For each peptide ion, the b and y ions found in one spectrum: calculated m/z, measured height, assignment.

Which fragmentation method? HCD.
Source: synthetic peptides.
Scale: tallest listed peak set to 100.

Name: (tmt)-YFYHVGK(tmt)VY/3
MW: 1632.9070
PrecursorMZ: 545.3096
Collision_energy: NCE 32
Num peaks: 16
182.081 2 y1
281.150 1 y2
393.234 4 b1
397.752 2 y5(2+)
420.716 40 b4(2+)
466.282 5 y6(2+)
470.250 5 b5(2+)
498.761 5 b6(2+)
540.302 25 b2
638.407 6 y3
677.390 2 b7(2+)
695.429 79 y4
703.365 100 b3
794.497 40 y5
840.424 16 b4
931.556 3 y6

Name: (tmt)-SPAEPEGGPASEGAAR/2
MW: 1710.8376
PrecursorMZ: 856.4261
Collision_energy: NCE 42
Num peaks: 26
175.119 49 y1
246.156 7 y2
317.202 100 b1
374.215 58 y4
414.255 3 b2
485.292 31 b3
503.257 8 y5
549.762 4 y12(2+)
590.289 12 y6
614.335 68 b4
661.326 3 y7
698.329 4 y15(2+)
711.387 2 b5
758.379 14 y8
815.401 12 y9
840.430 10 b6
872.422 45 y10
897.452 6 b7
954.473 18 b8
1001.465 7 y11
1098.517 66 y12
1122.563 3 b10
1209.595 4 b11
1227.560 5 y13
1298.597 4 y14
1395.650 18 y15

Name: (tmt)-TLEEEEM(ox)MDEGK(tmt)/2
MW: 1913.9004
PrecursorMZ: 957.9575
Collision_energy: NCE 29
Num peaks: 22
331.218 45 b1
376.276 18 y1
433.297 64 y2
444.302 36 b2
562.340 100 y3
573.345 55 b3
677.367 27 y4
702.387 41 b4
808.407 9 y5
831.430 39 b5
955.443 12 y6
960.472 55 b6
1084.485 13 y7
1107.508 5 b7
1213.528 13 y8
1238.548 6 b8
1342.570 11 y9
1353.575 30 b9
1471.613 15 y10
1482.618 13 b10
1539.639 5 b11
1584.697 9 y11

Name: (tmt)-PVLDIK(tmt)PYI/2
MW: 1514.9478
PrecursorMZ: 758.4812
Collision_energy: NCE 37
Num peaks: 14
132.102 2 y1
295.165 4 y2
392.218 12 y3
426.291 39 b2
539.375 26 b3
562.876 96 b6(2+)
611.402 7 b7(2+)
654.402 100 b4
692.934 20 b8(2+)
767.486 31 b5
862.560 32 y5
977.587 14 y6
1090.671 13 y7
1189.739 6 y8

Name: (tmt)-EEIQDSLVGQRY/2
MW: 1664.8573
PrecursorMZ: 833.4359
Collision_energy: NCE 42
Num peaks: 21
182.081 6 y1
338.182 9 y2
359.213 51 b1
466.241 5 y3
488.255 100 b2
523.262 13 y4
601.339 49 b3
622.331 8 y5
729.398 22 b4
735.415 5 y6
742.899 2 b11(2+)
822.447 74 y7
844.425 84 b5
931.457 51 b6
937.474 8 y8
1044.541 15 b7
1065.532 8 y9
1143.609 5 b8
1178.616 6 y10
1200.631 3 b9
1307.659 5 y11

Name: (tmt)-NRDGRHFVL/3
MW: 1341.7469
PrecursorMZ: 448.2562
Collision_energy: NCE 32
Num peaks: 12
132.102 94 y1
231.170 50 y2
250.661 25 b2(2+)
308.174 94 b3(2+)
414.736 100 b5(2+)
483.265 31 b6(2+)
515.298 31 y4
556.799 56 b7(2+)
606.333 25 b8(2+)
615.341 56 b3
728.420 56 y6
843.447 25 y7

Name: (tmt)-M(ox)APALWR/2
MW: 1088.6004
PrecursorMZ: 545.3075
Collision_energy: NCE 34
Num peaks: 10
175.119 100 y1
361.198 7 y2
377.206 16 b1
448.243 12 b2
474.282 4 y3
616.333 19 b4
642.372 29 y5
713.409 32 y6
729.417 32 b5
915.496 7 b6

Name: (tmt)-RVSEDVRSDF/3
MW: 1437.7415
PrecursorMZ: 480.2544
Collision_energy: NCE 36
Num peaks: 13
166.086 20 y1
193.639 10 b1(2+)
281.113 5 y2
351.211 10 b4(2+)
408.724 100 b5(2+)
524.246 7 y4
623.315 44 y5
738.342 15 y6
816.441 7 b5
867.384 5 y7
915.510 4 b6
954.416 7 y8
1053.485 2 y9

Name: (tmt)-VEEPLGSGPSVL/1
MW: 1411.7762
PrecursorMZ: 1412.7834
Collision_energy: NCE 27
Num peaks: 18
329.239 14 b1
415.255 4 y4
458.281 26 b2
472.277 4 y5
587.324 100 b3
616.330 7 y7
684.377 13 b4
729.414 2 y8
797.461 81 b5
826.467 92 y9
854.482 49 b6
941.514 79 b7
955.509 13 y10
998.536 70 b8
1084.552 11 y11
1095.588 5 b9
1182.620 25 b10
1281.689 99 b11

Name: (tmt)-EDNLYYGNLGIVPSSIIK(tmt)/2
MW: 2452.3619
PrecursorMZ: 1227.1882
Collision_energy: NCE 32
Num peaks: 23
359.213 6 b1
376.276 36 y1
474.240 26 b2
489.360 22 y2
588.283 11 b3
602.444 5 y3
689.476 7 y4
701.367 24 b4
864.430 34 b5
873.561 100 y6
972.629 25 y7
1027.493 18 b6
1084.515 7 b7
1085.713 4 y8
1142.735 16 y9
1198.558 12 b8
1255.819 5 y10
1311.642 9 b9
1368.663 8 b10
1426.883 9 y12
1481.747 13 b11
1580.816 12 b12
1589.946 4 y13

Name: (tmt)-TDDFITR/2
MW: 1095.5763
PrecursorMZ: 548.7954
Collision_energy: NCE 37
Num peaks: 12
175.119 55 y1
276.167 6 y2
331.218 5 b1
389.251 3 y3
446.245 24 b2
536.319 73 y4
561.272 100 b3
651.346 32 y5
708.340 68 b4
766.373 8 y6
821.424 29 b5
922.472 13 b6